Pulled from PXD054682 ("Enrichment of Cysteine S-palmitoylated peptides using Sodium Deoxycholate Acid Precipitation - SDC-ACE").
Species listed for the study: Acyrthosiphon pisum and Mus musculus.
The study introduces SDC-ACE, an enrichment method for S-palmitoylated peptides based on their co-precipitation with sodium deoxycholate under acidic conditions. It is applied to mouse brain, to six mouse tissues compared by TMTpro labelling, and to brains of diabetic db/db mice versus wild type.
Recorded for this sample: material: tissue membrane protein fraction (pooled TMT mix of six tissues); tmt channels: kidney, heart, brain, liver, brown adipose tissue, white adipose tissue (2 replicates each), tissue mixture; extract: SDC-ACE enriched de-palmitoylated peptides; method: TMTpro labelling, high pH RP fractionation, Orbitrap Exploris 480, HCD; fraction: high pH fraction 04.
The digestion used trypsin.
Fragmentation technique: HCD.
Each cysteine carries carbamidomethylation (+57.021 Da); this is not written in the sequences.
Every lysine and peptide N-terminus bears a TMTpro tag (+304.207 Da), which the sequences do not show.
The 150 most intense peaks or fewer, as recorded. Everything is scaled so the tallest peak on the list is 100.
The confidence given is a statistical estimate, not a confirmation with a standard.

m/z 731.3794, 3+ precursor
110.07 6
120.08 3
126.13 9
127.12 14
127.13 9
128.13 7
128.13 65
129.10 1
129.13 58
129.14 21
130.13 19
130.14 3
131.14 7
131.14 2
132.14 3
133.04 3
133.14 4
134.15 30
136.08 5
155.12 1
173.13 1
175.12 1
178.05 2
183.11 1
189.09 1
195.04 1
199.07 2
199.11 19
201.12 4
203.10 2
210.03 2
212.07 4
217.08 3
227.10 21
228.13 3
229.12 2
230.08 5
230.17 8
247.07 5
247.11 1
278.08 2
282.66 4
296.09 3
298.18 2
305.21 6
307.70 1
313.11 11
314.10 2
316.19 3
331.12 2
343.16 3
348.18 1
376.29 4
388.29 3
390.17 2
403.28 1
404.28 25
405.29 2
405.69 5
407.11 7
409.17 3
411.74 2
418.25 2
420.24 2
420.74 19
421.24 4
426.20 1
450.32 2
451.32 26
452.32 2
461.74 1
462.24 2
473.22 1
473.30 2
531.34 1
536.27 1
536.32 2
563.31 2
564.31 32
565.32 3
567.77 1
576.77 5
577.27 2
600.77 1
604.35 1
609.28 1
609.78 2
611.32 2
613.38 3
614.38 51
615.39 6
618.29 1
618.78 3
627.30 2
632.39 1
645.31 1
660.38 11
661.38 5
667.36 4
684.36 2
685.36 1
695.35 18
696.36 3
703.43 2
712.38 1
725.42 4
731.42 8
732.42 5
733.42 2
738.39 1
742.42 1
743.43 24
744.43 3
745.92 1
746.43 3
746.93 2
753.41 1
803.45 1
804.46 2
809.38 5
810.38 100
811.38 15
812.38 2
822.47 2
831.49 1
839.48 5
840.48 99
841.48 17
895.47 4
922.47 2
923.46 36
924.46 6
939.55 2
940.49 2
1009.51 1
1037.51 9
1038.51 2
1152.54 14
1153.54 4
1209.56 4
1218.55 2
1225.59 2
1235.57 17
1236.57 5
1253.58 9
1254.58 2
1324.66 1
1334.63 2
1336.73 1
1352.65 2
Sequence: VCMDLNDTVPEYK
Reliability: firm, 99%
Molecular formula: C83[13C]14H156N18[15N]4O30S2
Bonds covered: 12 of 12
Order taken from the database: none
Labelled peaks: 126.13 is reporter; 127.12 is reporter; 127.13 is reporter; 128.13 is reporter; 128.13 is reporter; 129.13 is reporter; 129.14 is reporter; 130.13 is reporter; 130.14 is reporter; 131.14 is reporter; 131.14 is reporter; 132.14 is reporter; 133.04 is imm. C(cam); 133.14 is reporter; 134.15 is reporter; 136.08 is imm. Y; 173.13 is internal TV-CO; 183.11 is internal TV-H2O; 189.09 is internal DT-CO; 199.07 is internal DT-H2O; 199.11 is internal PE-CO; 201.12 is internal TV; 217.08 is internal DT; 227.10 is internal PE; 228.13 is internal LN; 229.12 is internal DL; 230.08 is internal ND; 247.07 is internal MD; 298.18 is internal TVP; 305.21 is cleaved tag; 307.70 is y(2)++; 313.11 is internal NDT-H2O; 331.12 is internal NDT; 343.16 is internal DLN; 376.29 is a(1); 390.17 is internal PEY; 404.28 is b(1); 405.29 is b(1) M+1; 407.11 is internal CMD; 411.74 is y(4)-H2O++; 420.74 is y(4)++; 421.24 is y(4)++ M+1; 451.32 is y(1); 452.32 is y(1) M+1; 536.32 is a(2); 564.31 is b(2); 565.32 is b(2) M+1; 614.38 is y(2); 615.39 is y(2) M+1; 667.36 is a(3); 695.35 is b(3); 696.36 is b(3) M+1; 725.42 is y(3)-H2O; 743.43 is y(3); 744.43 is y(3) M+1; 810.38 is b(4); 811.38 is b(4) M+1; 812.38 is b(4) M+2; 822.47 is y(4)-H2O; 840.48 is y(4); 841.48 is y(4) M+1; 895.47 is a(5); 923.46 is b(5); 924.46 is b(5) M+1; 939.55 is y(5); 1009.51 is a(6); 1037.51 is b(6); 1038.51 is b(6) M+1; 1152.54 is b(7); 1153.54 is b(7) M+1; 1225.59 is a(8); 1235.57 is b(8)-H2O; 1236.57 is b(8)-H2O M+1; 1253.58 is b(8); 1254.58 is b(8) M+1; 1324.66 is a(9); 1334.63 is b(9)-H2O; 1352.65 is b(9)